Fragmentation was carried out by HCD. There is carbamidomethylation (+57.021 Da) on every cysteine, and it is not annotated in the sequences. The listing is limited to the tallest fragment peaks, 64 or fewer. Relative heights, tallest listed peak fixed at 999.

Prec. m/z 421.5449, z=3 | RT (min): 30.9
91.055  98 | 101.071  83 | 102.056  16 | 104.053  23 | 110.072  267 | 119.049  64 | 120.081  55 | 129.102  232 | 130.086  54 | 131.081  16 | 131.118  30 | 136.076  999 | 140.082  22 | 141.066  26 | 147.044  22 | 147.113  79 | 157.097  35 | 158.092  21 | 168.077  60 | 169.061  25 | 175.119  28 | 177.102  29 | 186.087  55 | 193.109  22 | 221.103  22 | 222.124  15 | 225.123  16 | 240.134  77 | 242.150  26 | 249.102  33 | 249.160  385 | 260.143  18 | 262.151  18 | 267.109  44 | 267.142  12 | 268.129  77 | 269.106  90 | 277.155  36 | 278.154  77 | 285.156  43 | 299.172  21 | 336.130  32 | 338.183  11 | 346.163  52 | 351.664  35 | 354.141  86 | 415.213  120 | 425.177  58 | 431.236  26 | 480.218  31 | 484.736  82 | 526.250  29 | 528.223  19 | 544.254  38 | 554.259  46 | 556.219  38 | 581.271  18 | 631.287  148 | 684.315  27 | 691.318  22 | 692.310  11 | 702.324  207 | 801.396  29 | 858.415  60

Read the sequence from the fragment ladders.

A precursor at m/z 421.5449 with charge 3+ means a neutral mass of 1261.613 Da.

Reading from the C-terminal end, the y series starts at water plus a proton (19.018):
y1 147.113: +128.095 = K
y2 278.154: +131.041 = M
y3 415.213: +137.059 = H
y4 544.254: +129.041 = E
y5 631.287: +87.033 = S
y6 702.324: +71.037 = A
y7 801.396: +99.072 = V
y8 858.415: +57.019 = G
The whole peptide (MH+) lies 404.21 above the last y ion, matching a gap, not read here

Together the steps give [404.21]GVASEHMK, with each open stretch written as its mass.

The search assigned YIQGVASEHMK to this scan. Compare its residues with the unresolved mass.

Gap 404.21 -> YIQ (404.206)
Calculated mass 1261.613 Da; observed 1261.613 Da.

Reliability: 0.99
Ion assignments: [(147.11, "y1"), (278.15, "y2"), (415.21, "y3"), (544.25, "y4"), (631.29, "y5"), (702.32, "y6"), (351.66, "y6(2+)"), (801.40, "y7"), (858.42, "y8"), (277.16, "b2"), (129.10, "y1-18"), (130.09, "y1-17"), (260.14, "y2-18"), (526.25, "y4-18"), (684.32, "y6-18"), (249.16, "a2"), (157.10, "internal GV"), (158.09, "internal QG-28"), (186.09, "internal QG"), (242.15, "internal IQ"), (267.11, "internal EH"), (269.11, "internal HM"), (285.16, "internal QGV"), (299.17, "internal IQG"), (336.13, "internal SEH-18"), (354.14, "internal SEH"), (425.18, "internal ASEH"), (101.07, "Q immonium"), (102.06, "E immonium"), (104.05, "M immonium"), (110.07, "H immonium"), (136.08, "Y immonium")]